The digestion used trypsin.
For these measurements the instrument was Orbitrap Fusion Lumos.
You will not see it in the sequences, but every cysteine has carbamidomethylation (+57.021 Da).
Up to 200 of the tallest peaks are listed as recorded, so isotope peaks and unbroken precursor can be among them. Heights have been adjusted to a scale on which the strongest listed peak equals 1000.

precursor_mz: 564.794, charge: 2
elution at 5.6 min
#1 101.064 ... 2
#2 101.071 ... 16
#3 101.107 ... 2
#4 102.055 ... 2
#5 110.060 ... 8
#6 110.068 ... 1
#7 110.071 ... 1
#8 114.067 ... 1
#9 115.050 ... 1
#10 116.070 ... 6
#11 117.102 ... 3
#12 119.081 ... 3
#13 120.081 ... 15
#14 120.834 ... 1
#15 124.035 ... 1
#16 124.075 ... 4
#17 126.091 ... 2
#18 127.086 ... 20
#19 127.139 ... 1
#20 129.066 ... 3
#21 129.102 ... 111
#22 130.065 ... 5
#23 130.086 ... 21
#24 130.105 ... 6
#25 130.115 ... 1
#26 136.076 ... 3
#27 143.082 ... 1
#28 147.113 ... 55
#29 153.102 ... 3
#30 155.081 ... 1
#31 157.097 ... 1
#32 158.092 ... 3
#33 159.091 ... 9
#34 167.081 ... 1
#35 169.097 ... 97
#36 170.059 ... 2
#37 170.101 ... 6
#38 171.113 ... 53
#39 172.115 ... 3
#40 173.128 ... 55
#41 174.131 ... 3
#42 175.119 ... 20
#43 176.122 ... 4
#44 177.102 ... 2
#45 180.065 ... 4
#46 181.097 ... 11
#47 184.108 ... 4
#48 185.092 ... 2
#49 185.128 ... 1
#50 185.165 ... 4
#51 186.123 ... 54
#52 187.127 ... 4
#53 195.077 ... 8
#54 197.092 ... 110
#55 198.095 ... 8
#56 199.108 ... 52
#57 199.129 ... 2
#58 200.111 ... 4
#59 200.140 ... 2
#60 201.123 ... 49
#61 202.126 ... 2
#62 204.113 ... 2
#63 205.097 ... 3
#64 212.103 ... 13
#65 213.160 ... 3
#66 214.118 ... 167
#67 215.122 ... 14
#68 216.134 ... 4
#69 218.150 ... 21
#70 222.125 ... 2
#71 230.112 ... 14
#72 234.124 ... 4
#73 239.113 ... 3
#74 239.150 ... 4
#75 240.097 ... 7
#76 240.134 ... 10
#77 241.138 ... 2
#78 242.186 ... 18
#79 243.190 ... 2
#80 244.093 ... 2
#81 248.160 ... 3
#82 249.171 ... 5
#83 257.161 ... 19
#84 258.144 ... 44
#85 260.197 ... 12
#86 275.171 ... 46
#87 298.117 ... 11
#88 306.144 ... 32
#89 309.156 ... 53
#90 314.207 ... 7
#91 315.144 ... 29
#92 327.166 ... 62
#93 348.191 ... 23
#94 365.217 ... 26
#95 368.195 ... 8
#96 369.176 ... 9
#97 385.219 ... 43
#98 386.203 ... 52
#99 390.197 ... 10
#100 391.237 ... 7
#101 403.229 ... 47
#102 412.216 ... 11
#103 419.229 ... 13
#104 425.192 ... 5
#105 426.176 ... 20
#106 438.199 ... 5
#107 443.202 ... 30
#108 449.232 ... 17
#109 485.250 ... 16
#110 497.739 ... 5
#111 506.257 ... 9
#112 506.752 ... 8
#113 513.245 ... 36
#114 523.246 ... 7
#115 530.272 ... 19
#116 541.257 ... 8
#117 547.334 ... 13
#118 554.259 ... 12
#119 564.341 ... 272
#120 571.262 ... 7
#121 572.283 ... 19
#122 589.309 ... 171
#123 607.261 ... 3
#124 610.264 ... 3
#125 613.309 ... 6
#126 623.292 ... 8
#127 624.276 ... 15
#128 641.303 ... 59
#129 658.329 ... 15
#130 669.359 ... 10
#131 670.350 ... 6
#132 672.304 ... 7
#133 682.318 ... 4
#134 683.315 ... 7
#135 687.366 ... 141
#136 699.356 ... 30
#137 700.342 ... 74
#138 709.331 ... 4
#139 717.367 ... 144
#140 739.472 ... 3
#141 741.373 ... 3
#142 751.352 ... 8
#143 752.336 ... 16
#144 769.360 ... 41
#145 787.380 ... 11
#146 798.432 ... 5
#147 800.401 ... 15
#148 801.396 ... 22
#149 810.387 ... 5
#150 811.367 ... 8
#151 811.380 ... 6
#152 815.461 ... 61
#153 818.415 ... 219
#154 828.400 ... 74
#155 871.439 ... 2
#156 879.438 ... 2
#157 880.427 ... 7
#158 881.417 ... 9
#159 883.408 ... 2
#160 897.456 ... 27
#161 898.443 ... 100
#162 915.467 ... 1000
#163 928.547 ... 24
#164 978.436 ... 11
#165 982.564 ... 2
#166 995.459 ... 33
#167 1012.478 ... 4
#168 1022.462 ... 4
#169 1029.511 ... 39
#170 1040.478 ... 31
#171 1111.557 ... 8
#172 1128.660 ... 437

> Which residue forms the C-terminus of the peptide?
Lysine, symbol K.

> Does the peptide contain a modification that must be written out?
No modifications to list.

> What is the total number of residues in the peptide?
A total of 9 residues.

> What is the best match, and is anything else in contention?
VNPTQWQQK (confidence 99%)

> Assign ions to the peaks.
147.113 (y1); 275.171 (y2); 403.229 (y3); 589.309 (y4); 717.367 (y5); 818.415 (y6); 915.467 (y7); 1029.511 (y8); 214.118 (b2); 412.216 (b4); 129.102 (y1-H2O); 130.086 (y1-NH3); 257.161 (y2-H2O); 258.144 (y2-NH3); 385.219 (y3-H2O); 386.203 (y3-NH3); 572.283 (y4-NH3); 700.342 (y5-NH3); 800.401 (y6-H2O); 801.396 (y6-NH3); 897.456 (y7-H2O); 898.443 (y7-NH3); 449.232 (y7-H2O^2); 1012.478 (y8-NH3); 506.257 (y8-H2O^2); 197.092 (b2-NH3); 523.246 (b5-NH3); 709.331 (b6-NH3); 186.123 (a2); 171.113 (int. PT-CO); 181.097 (int. PT-H2O); 184.108 (int. NP-CO); 199.108 (int. PT); 212.103 (int. NP); 230.112 (int. TQ); 309.156 (int. PTQ-H2O); 315.144 (int. QW); 327.166 (int. PTQ); 443.202 (int. QWQ); 513.245 (int. PTQW); 571.262 (int. QWQQ); 641.303 (int. PTQWQ); 769.360 (int. PTQWQQ); 101.071 (immonium Q); 101.107 (immonium K); 159.091 (immonium W); 130.105 (y1-H2O iso1); 172.115 (int. PT-CO iso1); 187.127 (a2 iso1); 198.095 (b2-NH3 iso1); 200.111 (int. PT iso1); 215.122 (b2 iso1)

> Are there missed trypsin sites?
Zero.

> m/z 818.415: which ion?
m/z 818.415 is identified as y6, representing the last 6 residues (TQWQQK), charge 1+.

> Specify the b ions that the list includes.
b2 and b4.